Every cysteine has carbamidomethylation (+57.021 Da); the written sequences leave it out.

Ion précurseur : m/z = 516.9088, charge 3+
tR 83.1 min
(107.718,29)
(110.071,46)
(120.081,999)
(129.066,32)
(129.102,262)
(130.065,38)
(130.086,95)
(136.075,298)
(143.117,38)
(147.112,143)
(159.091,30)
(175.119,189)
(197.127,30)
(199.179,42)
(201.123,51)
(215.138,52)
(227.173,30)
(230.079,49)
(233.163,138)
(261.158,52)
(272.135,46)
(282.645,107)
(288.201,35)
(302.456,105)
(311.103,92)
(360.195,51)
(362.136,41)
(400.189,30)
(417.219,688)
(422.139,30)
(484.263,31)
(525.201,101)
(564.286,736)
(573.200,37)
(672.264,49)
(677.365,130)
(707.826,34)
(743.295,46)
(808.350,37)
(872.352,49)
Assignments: [(175.119, "y1"), (360.195, "y3"), (417.219, "y4"), (564.286, "y5"), (282.645, "y5 2+"), (677.365, "y6"), (311.103, "b2"), (525.201, "b4"), (672.264, "b5"), (743.295, "b6"), (872.352, "b7"), (272.135, "y2-NH3"), (400.189, "y4-NH3"), (129.066, "int(GA)"), (233.163, "int(IF-CO)"), (261.158, "int(IF)"), (362.136, "int(M(ox)VD)"), (120.081, "imm(F)"), (136.075, "imm(Y)")]
Proposed sequence: YM(ox)VDFAEIFGANR [very strong, 99%]
Modified residues: oxidation on M2
Error: -2.1 ppm
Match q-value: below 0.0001
Organism: Nasonia vitripennis
Precursor neutral mass: 1547.705 Da
Stretches of unproven order: Y1-M2, V3-D4, A11-N12

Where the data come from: Taxonomy: Nasonia vitripennis. The digestion used trypsin. Tandem mass spectra were obtained on Q Exactive HF.